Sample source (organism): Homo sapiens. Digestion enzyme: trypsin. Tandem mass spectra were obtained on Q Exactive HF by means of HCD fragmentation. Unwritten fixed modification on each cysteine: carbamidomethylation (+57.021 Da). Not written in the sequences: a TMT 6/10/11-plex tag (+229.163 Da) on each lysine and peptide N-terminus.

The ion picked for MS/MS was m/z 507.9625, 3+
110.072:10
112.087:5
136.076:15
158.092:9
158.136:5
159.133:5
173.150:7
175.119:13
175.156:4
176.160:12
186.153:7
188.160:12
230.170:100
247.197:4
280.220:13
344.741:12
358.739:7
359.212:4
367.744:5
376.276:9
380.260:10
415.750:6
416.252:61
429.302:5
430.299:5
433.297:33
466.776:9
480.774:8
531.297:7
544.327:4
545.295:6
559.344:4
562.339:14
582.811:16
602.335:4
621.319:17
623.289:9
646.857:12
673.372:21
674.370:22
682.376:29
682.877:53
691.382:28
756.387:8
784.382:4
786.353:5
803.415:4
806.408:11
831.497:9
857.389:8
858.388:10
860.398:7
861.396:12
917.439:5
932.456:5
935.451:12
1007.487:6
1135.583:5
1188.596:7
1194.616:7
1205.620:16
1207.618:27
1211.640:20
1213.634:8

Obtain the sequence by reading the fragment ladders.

The 3+ precursor at m/z 507.9625 corresponds to a neutral mass of 1520.866 Da.

y ions in order from the C-terminus, measured from water plus a proton (19.018):
y1 376.276: +357.258 = K(+229.16)
y2 433.297: +57.021 = G
y3 562.339: +129.042 = E
y4 691.382: +129.043 = E
y5 806.408: +115.026 = D
y6 935.451: +129.043 = E
Last y -> MH+ (whole peptide): 586.42 = K(+229.16) with the terminal +229.16

KEDEEGK, calculated mass 1520.865 Da, is the peptide that was matched.

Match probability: 99%
Ion assignments: 376.276 is y1, 433.297 is y2, 562.339 is y3, 691.382 is y4, 806.408 is y5, 935.451 is y6, 358.739 is b2(2+), 831.497 is b3, 416.252 is b3(2+), 480.774 is b4(2+), 545.295 is b5(2+), 544.327 is y3-18, 673.372 is y4-18, 917.439 is y6-18, 230.170 is whole tag